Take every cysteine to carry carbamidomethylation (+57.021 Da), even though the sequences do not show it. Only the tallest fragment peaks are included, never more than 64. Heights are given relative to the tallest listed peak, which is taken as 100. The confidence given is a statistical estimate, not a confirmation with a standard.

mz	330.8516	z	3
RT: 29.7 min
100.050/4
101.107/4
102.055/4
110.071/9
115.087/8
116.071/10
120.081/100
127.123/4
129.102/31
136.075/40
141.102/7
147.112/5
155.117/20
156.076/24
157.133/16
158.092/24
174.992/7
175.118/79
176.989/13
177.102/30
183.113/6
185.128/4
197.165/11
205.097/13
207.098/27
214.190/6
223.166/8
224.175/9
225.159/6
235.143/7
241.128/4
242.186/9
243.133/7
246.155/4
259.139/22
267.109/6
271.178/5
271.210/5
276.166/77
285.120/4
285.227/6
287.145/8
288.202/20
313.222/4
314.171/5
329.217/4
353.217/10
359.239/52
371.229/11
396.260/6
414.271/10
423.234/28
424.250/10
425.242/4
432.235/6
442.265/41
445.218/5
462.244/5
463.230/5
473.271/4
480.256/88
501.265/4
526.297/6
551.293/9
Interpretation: KISDGMAIR
Est. probability: 99%
Modifications: none | Precursor error: +0.2 ppm | Bond coverage: 6 of 8 | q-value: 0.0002
Identified fragments:
* 101.107 = a1
* 158.092 = y1-NH3
* 175.118 = y1
* 214.190 = a2
* 224.175 = b2-H2O
* 225.159 = b2-NH3
* 242.186 = b2
* 271.178 = y2-NH3
* 288.202 = y2
* 329.217 = b3
* 359.239 = y3
* 473.271 = a5
* 501.265 = b5
Likely also present: KLEAAGFTR (3+), giving y2 276.166, b3 371.229, y3 423.234, b4 442.265, y4 480.256, y5 551.293

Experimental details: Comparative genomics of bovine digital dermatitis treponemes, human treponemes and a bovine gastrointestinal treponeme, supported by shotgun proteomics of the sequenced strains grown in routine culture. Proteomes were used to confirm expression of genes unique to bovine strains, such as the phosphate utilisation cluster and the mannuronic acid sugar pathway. Proteins were digested with trypsin. Measured on Q Exactive.